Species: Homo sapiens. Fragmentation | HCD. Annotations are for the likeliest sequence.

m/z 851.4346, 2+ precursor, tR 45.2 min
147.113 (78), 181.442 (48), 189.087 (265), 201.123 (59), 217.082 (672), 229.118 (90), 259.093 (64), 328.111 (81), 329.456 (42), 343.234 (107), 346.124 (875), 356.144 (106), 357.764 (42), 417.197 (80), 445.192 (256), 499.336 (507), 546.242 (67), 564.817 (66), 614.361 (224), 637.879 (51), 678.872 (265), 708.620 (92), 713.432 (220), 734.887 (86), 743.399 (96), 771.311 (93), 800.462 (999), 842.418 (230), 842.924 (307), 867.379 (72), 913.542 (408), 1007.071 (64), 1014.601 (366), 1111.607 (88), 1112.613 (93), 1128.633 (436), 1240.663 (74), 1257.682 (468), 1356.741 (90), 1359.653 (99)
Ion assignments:
y1	147.11
a2	189.09
internal-IS	201.12
b2	217.08
internal-EV	229.12
internal-EE	259.09
b3-H2O	328.11
y3	343.23
b3	346.12
a4	417.20
b4	445.19
y4	499.34
y10(2+)	564.82
y5	614.36
y12(2+)	678.87
y6	713.43
y13-NH3(2+)	734.89
y13(2+)	743.40
b7-H2O	771.31
y7	800.46
precursor-H2O(2+)	842.42
precursor-NH3(2+)	842.92
y8	913.54
y9	1014.60
y10-NH3	1111.61
y10-NH3 isotope	1112.61
y10	1128.63
y11-NH3	1240.66
y11	1257.68
y12	1356.74
b12	1359.65
Candidates, best first:
* SEEVENTISVDRPVK: confident, 99%
Modifications: none
Molecular formula: C71H120N20O28
Precursor error: -2.0 ppm
Protein: Calpain-3 (CAPN3, P20807)
Residues the ladder does not order: S1-E2, P13-V14